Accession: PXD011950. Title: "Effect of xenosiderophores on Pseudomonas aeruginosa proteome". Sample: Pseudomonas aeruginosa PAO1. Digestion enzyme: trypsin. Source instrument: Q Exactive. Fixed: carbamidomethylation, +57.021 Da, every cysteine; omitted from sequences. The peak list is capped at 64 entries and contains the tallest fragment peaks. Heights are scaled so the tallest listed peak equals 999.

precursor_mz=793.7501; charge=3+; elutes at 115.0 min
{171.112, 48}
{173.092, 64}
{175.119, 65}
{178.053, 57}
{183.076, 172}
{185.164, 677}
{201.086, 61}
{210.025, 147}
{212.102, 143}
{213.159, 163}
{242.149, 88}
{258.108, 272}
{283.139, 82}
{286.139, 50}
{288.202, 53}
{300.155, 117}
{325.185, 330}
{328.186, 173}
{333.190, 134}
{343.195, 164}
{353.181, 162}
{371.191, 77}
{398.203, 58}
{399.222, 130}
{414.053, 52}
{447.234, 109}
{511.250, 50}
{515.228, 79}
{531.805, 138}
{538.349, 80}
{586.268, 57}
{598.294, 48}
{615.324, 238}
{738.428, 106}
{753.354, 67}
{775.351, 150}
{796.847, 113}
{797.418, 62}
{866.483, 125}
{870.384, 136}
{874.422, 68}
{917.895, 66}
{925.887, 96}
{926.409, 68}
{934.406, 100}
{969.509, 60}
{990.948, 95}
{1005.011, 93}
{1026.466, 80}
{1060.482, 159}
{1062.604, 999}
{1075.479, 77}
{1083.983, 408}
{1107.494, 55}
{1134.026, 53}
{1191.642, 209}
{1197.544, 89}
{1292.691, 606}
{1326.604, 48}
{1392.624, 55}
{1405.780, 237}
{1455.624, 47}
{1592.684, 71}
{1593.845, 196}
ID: EAGIASGTVGMITEPVQAEHILR
Match probability: 0.99
Alternatives: none
Molecular formula: C102H171N29O34S | Precursor mass error: +0.9 ppm | Intensity explained: 48% | Cleavages seen: 14 of 22 | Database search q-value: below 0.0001 | Protein: Probable FMN oxidoreductase (PA3723, Q9HXR8) | Neutral mass: 2378.228 Da
Annotated peaks: 1062.60 y9 | 1292.69 y11 | 325.19 int PVQ | 258.11 b3 | 1405.78 y12 | 1191.64 y10 | 1593.85 y14 | 183.08 b2-H2O | 343.20 a4 | 353.18 b4-H2O | 531.81 y9(2+) | 866.48 y7 | 738.43 y6 | 242.15 int AGI | 538.35 y4 | 371.19 b4 | 175.12 y1 | 173.09 a2 | 797.42 y14(2+) | 201.09 b2 | 969.51 y18(2+) | 288.20 y2 | 511.25 b6-H2O | 171.11 int GI
Likely co-fragmented peptide: LVDALQFHEEHGEVCPANWK [z=3] - 213.16 b2 | 328.19 b3 | 333.19 y2 | 399.22 b4 | 447.23 y3 | 615.32 y5 | 775.35 y6 | 874.42 y7 | 1060.48 y9 | 1197.54 y10 | 1455.62 y12 | 1592.68 y13